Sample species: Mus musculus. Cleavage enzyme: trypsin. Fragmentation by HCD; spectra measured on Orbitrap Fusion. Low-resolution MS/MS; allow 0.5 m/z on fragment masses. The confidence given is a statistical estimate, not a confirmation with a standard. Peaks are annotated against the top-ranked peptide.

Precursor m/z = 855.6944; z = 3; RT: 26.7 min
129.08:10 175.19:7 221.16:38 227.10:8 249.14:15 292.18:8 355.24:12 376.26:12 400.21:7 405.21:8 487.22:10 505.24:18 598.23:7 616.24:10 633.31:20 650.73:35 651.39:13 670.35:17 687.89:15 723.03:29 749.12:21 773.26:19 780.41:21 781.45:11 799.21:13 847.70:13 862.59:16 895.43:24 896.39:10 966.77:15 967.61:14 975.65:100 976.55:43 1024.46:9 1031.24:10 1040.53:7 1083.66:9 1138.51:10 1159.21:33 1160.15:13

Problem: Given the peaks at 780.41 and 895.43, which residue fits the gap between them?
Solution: They sit 115.02 apart, and that matches aspartate (D) (residue mass 115.03).

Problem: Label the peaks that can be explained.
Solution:
y1+	175.19
a2+	221.16
b2+	249.14
y3+	376.26
b3+	400.21
b4+	487.22
y4+	505.24
b5-H2O+	598.23
b5+	616.24
y5+	633.31
y16+++	650.73
b17+++ or y17-H2O+++	687.89
y18+++	723.03
y12++	749.12
y19+++	773.26
y6+	780.41
y6+ isotope	781.45
y14++	862.59
y7+	895.43
y7+ isotope	896.39
b16++ or y16-H2O++	966.77
y16++	975.65
y8+	1024.46
b17++ or y17-H2O++	1031.24
y18++	1083.66
y9+	1138.51
y19++	1159.21

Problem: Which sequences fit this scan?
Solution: TFC(+47.98)SEPEKVDKDNEDFQESNR
Confidence: strong, 90%

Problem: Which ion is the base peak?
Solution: Identity of m/z 975.65: y16++ - the last 16 residues (PEKVDKDNEDFQESNR), charge 2+.

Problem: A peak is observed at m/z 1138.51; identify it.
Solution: The peak at m/z 1138.51 comes from y9+, that is, the last 9 residues (NEDFQESNR), charge 1+.

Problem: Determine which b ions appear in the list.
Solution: b2, b3, b4 and b5.